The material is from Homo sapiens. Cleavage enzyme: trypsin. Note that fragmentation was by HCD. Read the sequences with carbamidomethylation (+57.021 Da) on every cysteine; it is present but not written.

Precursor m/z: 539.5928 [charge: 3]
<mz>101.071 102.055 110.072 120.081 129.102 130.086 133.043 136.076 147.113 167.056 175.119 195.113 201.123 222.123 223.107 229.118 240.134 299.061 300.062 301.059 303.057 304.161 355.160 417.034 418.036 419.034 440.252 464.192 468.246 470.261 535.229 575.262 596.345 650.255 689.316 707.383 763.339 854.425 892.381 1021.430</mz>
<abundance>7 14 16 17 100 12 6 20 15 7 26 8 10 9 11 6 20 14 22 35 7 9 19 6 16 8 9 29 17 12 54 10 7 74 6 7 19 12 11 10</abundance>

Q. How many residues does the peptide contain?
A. Number of residues: 13.

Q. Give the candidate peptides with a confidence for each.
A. (pyro)-QKDLKEELDACER 99%

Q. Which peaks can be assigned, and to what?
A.
175.119,y1
304.161,y2
464.192,y3
535.229,y4
650.255,y5
763.339,y6
892.381,y7
1021.430,y8
575.262,y9++
689.316,y11++
240.134,b2
355.160,b3
468.246,b4
596.345,b5
854.425,b7
222.123,b2-H2O
223.107,b2-NH3
440.252,a4
201.123,internal DL-CO
229.118,internal DL
101.071,imm(Q)
102.055,imm(E)
133.043,imm(C(cam))

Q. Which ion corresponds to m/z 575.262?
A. m/z 575.262 is labelled y9++, which refers to the last 9 residues (KEELDACER), charge 2+.

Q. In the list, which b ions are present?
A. b2, b3, b4, b5 and b7.